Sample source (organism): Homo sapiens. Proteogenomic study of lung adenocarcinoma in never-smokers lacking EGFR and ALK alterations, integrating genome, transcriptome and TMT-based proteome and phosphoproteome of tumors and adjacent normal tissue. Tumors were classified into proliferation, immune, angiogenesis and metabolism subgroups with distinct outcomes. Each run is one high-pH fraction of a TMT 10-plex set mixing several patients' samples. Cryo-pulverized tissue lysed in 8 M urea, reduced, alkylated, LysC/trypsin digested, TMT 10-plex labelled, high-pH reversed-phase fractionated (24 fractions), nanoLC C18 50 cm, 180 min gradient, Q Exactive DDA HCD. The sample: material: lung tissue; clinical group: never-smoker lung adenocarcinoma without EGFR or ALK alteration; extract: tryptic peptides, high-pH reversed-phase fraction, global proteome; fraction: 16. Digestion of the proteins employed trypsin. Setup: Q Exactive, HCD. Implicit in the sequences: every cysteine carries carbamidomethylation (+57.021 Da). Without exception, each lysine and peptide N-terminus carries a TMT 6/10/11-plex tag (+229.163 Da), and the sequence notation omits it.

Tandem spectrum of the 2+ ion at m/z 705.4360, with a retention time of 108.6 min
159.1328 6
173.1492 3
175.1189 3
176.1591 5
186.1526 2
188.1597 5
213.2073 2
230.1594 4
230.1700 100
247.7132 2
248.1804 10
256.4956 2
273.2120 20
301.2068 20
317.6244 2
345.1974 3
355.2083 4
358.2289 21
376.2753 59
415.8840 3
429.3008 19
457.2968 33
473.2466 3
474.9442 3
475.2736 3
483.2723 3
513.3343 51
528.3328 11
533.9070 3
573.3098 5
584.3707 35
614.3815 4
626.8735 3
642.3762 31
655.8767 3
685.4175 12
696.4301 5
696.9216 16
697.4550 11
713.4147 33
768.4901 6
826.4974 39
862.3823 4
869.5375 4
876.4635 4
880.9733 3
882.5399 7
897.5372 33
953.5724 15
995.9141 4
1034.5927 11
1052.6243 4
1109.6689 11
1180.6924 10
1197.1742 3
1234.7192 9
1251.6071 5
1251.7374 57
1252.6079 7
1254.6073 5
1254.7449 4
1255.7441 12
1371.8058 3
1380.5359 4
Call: AGVANALAHK (firm)
Modified residues: only the fixed ones; Calculated monoisotopic mass: 1408.8556 Da; Error: +1.3 ppm; Matched intensity: 73%; Bond coverage: 9 of 9; Precursor neutral mass: 1408.857 Da
Peak assignments:
mz,ion
376.2753,y1
513.3343,y2
584.3707,y3
697.4550,y4
768.4901,y5
882.5399,y6
953.5724,y7
1109.6689,y9
301.2068,b1
358.2289,b2
457.2968,b3
528.3328,b4
642.3762,b5
713.4147,b6
826.4974,b7
897.5372,b8
1034.5927,b9
273.2120,a1
429.3008,a3
614.3815,a5
685.4175,a6
869.5375,a8
696.4301,p-H2O++
696.9216,p-NH3++
230.1700,intact tag